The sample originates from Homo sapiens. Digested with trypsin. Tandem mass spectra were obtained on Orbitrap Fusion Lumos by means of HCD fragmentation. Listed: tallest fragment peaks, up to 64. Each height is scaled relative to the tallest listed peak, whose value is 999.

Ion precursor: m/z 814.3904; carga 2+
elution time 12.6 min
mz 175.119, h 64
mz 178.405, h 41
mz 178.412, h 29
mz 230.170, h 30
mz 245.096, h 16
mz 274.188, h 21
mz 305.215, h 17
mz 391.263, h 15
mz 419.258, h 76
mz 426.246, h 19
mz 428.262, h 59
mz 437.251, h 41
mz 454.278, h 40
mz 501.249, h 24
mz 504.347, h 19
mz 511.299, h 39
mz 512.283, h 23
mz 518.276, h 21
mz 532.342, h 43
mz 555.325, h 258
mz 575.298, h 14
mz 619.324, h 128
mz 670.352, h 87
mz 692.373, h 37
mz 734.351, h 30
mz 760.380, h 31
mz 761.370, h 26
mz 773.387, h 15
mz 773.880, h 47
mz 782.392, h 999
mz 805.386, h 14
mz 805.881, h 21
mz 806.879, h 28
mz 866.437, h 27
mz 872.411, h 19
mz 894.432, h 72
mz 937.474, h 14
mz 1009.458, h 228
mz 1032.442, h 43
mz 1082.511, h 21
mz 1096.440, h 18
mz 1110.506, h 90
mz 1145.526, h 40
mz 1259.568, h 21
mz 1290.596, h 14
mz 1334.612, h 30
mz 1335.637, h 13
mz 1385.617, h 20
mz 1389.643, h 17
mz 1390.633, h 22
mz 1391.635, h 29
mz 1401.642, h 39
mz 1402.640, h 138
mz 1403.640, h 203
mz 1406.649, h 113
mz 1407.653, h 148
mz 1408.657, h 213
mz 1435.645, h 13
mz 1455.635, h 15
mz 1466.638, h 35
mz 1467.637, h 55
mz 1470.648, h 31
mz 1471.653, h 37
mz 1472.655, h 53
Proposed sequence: [TMTpro]-NLC[Carbamidomethyl]SDDTPM[Oxidation]VR
Confidence in the match: confident
Theoretical neutral mass: 1626.7666 Da; Cleavages seen: 8 of 10; Observed mass: 1626.766 Da
Fragment assignments:
175.12,y1
274.19,y2
305.22,whole tag
391.26,a1
419.26,b1
454.28,y4-CH4SO
501.25,y4-NH3
504.35,a2
518.28,y4
532.34,b2
555.33,y5-CH4SO
619.32,y5
670.35,y6-CH4SO
692.37,b3
734.35,y6
782.39,precursor-CH4SO^2+
805.39,precursor-H2O^2+
805.88,precursor-NH3^2+
866.44,a5
872.41,y8-CH4SO
894.43,b5
1009.46,b6
1032.44,y9-CH4SO
1082.51,a7
1096.44,y9
1110.51,b7
1145.53,y10-CH4SO
1290.60,b9-CH4SO
1435.65,b10-H2O